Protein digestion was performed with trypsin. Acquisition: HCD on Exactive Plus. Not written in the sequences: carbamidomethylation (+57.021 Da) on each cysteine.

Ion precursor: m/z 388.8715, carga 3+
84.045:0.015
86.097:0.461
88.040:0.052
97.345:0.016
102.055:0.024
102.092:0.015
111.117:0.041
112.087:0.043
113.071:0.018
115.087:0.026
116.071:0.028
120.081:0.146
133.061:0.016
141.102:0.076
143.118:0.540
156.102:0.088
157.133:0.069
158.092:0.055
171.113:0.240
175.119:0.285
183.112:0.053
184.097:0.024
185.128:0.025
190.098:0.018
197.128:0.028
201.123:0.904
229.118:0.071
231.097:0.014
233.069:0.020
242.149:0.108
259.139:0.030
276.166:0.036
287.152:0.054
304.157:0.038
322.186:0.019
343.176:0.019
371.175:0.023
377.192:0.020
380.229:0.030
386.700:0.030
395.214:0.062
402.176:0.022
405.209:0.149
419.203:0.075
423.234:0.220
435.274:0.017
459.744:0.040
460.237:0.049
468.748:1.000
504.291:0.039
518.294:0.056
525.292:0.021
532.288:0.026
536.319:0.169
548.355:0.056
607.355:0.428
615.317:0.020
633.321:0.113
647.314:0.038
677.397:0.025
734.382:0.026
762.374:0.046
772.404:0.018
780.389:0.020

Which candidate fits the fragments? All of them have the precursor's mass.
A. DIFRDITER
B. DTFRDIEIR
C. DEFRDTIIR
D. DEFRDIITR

A

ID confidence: 0.99
Ion assignments:
* 175.119 = y1
* 405.209 = y3
* 518.294 = y4
* 633.321 = y5
* 395.214 = y6++
* 468.748 = y7++
* 525.292 = y8++
* 229.118 = b2
* 532.288 = b4
* 647.314 = b5
* 158.092 = y1-NH3
* 386.700 = y6-NH3++
* 459.744 = y7-H2O++
* 460.237 = y7-NH3++
* 88.040 = a1
* 201.123 = a2
* 504.291 = a4
* 231.097 = int. TE
* 419.203 = int. FRD
* 84.045 = Imm-E-H2O
* 86.097 = Imm-L/I
* 102.055 = Imm-E
* 112.087 = Imm-R-NH3
* 120.081 = Imm-F